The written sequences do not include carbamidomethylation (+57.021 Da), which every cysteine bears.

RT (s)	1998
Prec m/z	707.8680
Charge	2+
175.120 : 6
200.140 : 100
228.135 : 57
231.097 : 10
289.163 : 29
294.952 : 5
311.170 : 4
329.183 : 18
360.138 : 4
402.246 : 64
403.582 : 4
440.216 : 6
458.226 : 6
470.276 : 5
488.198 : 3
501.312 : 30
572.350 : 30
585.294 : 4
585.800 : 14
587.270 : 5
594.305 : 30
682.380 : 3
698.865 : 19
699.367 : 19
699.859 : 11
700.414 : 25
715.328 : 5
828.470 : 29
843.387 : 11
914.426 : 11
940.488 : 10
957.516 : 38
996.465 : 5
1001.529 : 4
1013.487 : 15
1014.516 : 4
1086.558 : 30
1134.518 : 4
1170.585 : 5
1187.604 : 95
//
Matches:
1. NITEEQQAVLNR: 99%
Modifications: none | Molecular formula: C58H99N19O22 | Monoisotopic mass: 1413.7212 Da | Species: Homo sapiens | Precursor neutral mass: 1413.721 Da
Fragment ions: 175.120 y1; 289.163 y2; 402.246 y3; 501.312 y4; 572.350 y5; 700.414 y6; 828.470 y7; 957.516 y8; 1086.558 y9; 1187.604 y10; 594.305 y10++; 228.135 b2; 329.183 b3; 458.226 b4; 587.270 b5; 715.328 b6; 843.387 b7; 914.426 b8; 1013.487 b9; 940.488 y8-NH3; 1170.585 y10-NH3; 585.294 y10-H2O++; 585.800 y10-NH3++; 311.170 b3-H2O; 440.216 b4-H2O; 996.465 b9-NH3; 200.140 a2; 698.865 p-H2O++; 231.097 internal TE; 360.138 internal TEE; 488.198 internal TEEQ; 699.367 p-H2O++ isotope

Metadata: Derived from Homo sapiens. Note that fragmentation was by HCD.